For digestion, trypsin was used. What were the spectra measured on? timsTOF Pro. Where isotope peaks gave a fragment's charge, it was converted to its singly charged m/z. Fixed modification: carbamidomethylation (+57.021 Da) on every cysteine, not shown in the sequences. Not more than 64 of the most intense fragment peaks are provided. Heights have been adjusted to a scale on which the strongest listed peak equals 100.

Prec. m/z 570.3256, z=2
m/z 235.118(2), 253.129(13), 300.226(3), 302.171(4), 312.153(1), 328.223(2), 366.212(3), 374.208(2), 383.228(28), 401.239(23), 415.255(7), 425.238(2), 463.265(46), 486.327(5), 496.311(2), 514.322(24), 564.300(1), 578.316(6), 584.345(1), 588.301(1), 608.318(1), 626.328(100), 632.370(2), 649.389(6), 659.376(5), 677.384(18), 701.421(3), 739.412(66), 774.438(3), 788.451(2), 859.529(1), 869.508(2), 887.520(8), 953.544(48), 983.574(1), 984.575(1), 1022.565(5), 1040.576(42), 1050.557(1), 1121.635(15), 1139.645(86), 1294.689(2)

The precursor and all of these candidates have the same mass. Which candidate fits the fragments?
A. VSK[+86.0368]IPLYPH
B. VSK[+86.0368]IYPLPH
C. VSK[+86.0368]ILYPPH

Option: B; peptide: VSK[+86.0368]IYPLPH. Match counts for b and y ions: 9 for A, 13 for B and 9 for C.

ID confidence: 0.90
Explained peaks: {"253.129": "y2", "366.212": "y3", "463.265": "y4", "626.328": "y5", "739.412": "y6", "953.544": "y7", "1040.576": "y8", "401.239": "b3", "514.322": "b4", "677.384": "b5", "774.438": "b6", "887.520": "b7", "984.575": "b8", "235.118": "y2-H2O", "1022.565": "y8-H2O", "383.228": "b3-H2O", "496.311": "b4-H2O", "659.376": "b5-H2O", "869.508": "b7-H2O", "486.327": "a4", "649.389": "a5", "859.529": "a7", "1139.645": "precursor", "300.226": "K[+86.0368]I-CO internal", "302.171": "SK[+86.0368] internal", "328.223": "K[+86.0368]I internal", "374.208": "IYP internal", "415.255": "SK[+86.0368]I internal", "578.316": "SK[+86.0368]IY internal"}